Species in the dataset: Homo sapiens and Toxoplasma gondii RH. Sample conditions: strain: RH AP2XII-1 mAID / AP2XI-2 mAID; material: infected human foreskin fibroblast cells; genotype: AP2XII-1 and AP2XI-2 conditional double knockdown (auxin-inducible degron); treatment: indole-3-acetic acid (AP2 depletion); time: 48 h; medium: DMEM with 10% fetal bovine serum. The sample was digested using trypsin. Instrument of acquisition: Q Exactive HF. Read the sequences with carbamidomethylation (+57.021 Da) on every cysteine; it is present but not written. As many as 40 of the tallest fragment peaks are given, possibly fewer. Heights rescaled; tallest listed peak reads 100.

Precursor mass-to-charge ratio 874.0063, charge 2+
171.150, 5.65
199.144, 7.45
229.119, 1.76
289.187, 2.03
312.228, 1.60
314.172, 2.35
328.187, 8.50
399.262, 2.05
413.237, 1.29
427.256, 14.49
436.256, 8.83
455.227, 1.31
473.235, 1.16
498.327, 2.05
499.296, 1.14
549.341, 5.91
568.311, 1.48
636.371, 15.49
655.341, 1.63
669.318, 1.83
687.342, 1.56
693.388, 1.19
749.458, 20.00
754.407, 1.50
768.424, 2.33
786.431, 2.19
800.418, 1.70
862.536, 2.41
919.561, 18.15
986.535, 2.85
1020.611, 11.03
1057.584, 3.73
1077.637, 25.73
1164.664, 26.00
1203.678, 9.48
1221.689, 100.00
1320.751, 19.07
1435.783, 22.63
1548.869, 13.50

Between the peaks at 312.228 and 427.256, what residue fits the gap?
The step is 115.028; aspartate (D) has residue mass 115.027 and matches it.

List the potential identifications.
VVLDVGSGTGILSLFAAK
Assignment confidence: 99%
Also possible: none in contention

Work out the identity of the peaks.
- 171.150: a2+
- 199.144: b2+
- 229.119: int(LD)
- 289.187: y3+
- 312.228: b3+
- 328.187: int(VLD)
- 399.262: a4+
- 427.256: b4+
- 436.256: y4+
- 549.341: y5+
- 636.371: y6+
- 749.458: y7+
- 862.536: y8+
- 919.561: y9+
- 1020.611: y10+
- 1077.637: y11+
- 1164.664: y12+
- 1203.678: y13-H2O+
- 1221.689: y13+
- 1320.751: y14+
- 1435.783: y15+
- 1548.869: y16+

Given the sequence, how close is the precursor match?
The calculated value is m/z 874.0036, and the resulting error is +3.0 ppm.

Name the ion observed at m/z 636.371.
The peak at m/z 636.371 is the ion y6+, which here means the last 6 residues (SLFAAK), charge 1+.

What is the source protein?
Arginine N-methyltransferase 1 (BN1205_070430, B9QLS1, Toxoplasma gondii), residues 110 to 127.